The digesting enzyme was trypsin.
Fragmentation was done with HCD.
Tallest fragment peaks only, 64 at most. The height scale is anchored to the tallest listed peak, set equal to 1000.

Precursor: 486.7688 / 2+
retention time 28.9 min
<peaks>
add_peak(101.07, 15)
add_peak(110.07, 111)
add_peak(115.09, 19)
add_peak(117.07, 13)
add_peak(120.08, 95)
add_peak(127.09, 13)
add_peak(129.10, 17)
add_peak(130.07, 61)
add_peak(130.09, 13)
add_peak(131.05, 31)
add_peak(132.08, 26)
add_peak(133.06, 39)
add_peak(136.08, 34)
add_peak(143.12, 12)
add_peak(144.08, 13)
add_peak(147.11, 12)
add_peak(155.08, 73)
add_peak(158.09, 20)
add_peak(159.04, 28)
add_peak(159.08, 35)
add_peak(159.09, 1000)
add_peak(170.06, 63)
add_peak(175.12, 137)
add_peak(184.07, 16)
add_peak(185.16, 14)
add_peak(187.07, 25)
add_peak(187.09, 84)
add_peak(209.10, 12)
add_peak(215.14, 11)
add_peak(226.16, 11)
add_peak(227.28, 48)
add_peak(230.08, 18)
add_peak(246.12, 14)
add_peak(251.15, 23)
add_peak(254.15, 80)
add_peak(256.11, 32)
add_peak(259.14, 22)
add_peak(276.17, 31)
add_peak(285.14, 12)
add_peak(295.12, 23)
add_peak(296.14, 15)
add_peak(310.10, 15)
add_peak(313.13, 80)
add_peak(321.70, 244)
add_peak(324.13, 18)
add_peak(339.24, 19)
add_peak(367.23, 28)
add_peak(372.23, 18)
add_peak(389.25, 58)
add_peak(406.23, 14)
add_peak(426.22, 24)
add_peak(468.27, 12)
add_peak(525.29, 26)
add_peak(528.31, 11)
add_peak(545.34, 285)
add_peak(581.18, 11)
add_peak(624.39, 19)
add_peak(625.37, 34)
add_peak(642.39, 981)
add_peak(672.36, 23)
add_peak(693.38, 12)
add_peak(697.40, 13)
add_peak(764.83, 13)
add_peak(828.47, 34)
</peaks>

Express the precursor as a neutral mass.
(m/z − 1.00728) × 2 = 971.523 Da.

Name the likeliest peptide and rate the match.
GSWPGVITR (confidence 0.99)

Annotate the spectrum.
y1 +R at 175.12, y2 +T at 276.17, y3 +I at 389.25, y5 +GV at 545.34, y6 +P at 642.39, y6++ at 321.70, y7 +W at 828.47, y1-NH3 at 158.09, y2-NH3 at 259.14, y3-NH3 at 372.23, y5-NH3 at 528.31, y6-H2O at 624.39, y6-NH3 at 625.37, y7-NH3++ at 406.23, b3-H2O at 313.13, a2 at 117.07, internal-PG-CO at 127.09, internal-PG at 155.08, internal-IT at 215.14, internal-PGV at 254.15, internal-PGVI at 367.23, imm. W at 159.09

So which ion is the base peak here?
The signal at m/z 159.09 corresponds to imm. W, namely the immonium ion of tryptophan.

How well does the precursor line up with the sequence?
+4.3 ppm, based on a calculated m/z of 486.7667.

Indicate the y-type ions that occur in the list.
y1, y2, y3, y5, y6 and y7.